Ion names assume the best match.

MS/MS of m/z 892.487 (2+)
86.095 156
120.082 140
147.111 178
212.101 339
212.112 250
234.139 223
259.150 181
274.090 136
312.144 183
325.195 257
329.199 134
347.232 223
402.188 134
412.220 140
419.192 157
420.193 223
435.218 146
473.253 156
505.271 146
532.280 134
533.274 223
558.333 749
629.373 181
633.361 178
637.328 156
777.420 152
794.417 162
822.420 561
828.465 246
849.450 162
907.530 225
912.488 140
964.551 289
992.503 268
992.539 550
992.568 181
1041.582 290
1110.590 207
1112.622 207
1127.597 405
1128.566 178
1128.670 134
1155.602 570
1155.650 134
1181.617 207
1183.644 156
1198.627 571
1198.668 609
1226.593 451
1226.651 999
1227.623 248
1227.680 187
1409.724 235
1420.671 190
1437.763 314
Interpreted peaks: {"147.111": "y1", "347.232": "y3", "558.333": "y5", "629.373": "y6", "849.450": "y8", "822.420": "b8", "992.539": "b10", "1155.602": "b11", "1226.651": "b12", "1437.763": "b14", "473.253": "y9-NH3++", "412.220": "internal PNLS", "86.095": "imm. L/I", "120.082": "imm. F"}
Interpretation: RFLGSGGFIGYAPNLSK
Conf.: 90%
Modifications: none; Theoretical neutral mass: 1782.9417 Da; Share of listed intensity explained: 35%; Protein: Procollagen-lysine,2-oxoglutarate 5-dioxygenase 1 (PLOD1, Q02809); Precursor neutral mass: 1782.959 Da; Stretches of unproven order: R1-F8, P13-N14, L15-S16

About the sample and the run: The specimen is from Homo sapiens. Protease: trypsin. Note that the instrument was TripleTOF 5600.